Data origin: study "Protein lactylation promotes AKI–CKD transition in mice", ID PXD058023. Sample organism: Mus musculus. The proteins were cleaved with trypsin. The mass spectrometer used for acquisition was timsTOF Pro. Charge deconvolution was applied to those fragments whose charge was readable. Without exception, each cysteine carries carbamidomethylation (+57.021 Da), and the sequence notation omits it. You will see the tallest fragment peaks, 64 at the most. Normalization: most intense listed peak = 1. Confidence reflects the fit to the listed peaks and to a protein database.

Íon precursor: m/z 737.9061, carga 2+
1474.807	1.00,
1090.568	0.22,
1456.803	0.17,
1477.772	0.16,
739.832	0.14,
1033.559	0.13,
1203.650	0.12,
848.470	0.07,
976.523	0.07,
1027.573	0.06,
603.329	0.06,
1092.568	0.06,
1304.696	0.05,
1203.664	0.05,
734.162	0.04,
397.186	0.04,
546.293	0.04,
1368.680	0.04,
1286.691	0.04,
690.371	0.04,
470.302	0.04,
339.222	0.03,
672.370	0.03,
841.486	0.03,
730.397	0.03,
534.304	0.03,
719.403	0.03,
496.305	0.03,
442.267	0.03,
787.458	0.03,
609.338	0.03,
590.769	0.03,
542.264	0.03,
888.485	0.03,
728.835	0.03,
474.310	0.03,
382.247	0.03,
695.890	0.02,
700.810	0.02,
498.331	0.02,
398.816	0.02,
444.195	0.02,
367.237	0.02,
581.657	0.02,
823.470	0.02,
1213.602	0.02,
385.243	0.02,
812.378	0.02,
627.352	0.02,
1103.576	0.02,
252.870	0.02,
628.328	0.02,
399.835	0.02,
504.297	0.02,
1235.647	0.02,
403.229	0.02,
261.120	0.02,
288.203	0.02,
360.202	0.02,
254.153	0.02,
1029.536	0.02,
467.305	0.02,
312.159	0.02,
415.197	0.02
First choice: GLTLGGQK[hydroxyisobutyryl]CSVIR
Match probability: 90%
Other candidates: none
Mods: hydroxyisobutyrylation on K8
Precursor mass error: +0.2 ppm
Backbone bonds with an ion: 9 of 12
Protein: Profilin-1 (Pfn1, P62962)
Neutral mass: 1473.798 Da
Peptide ends: one end was not made by the enzyme
Order not fixed by the main ion series: G1-L2, S10-V11, I12-R13
Assigned peaks: 1474.807 precursor+, 1090.568 y9+, 1033.559 y8+, 1203.650 y10+, 848.470 y6+, 976.523 y7+, 1304.696 y11+, 1286.691 y11-H2O+, 841.486 b8+, 442.267 b5+, 609.338 b7-H2O+, 474.310 y4+, 367.237 b4-H2O+, 823.470 b8-H2O+, 385.243 b4+, 627.352 b7+, 288.203 y2+, 254.153 b3-H2O+